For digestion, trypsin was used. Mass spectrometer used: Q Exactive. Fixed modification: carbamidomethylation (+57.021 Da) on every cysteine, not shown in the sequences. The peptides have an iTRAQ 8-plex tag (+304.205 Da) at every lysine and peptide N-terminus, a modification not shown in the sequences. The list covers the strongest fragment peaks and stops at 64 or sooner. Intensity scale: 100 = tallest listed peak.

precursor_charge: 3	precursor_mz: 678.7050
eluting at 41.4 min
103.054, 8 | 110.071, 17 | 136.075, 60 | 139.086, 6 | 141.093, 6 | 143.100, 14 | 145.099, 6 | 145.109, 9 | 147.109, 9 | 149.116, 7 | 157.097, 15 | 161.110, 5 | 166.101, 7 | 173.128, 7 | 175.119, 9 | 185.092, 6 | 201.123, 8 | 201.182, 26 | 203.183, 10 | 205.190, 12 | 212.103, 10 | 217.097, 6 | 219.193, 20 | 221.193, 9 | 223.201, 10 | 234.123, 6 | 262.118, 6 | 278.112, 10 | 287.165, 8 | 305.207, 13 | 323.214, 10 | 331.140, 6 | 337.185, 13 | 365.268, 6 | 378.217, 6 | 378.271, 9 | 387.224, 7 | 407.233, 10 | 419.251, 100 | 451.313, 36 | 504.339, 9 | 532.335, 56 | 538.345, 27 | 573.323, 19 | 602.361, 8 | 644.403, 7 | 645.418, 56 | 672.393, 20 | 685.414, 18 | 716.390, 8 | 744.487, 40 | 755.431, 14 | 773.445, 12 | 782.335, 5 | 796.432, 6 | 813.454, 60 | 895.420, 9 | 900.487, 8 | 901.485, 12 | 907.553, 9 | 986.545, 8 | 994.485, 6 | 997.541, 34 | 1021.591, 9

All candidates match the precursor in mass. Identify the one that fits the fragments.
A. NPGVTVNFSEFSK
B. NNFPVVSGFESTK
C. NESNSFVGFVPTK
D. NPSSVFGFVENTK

A
Compare the matched b and y ions: 9 for A, 2 for B, 2 for C and 3 for D.

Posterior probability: 99%
Fragment matches:
- y1, 451.313
- y2, 538.345
- y3, 685.414
- y5, 901.485
- b1, 419.251
- b3, 573.323
- b4, 672.393
- b5, 773.445
- b7, 986.545
- b5-18, 755.431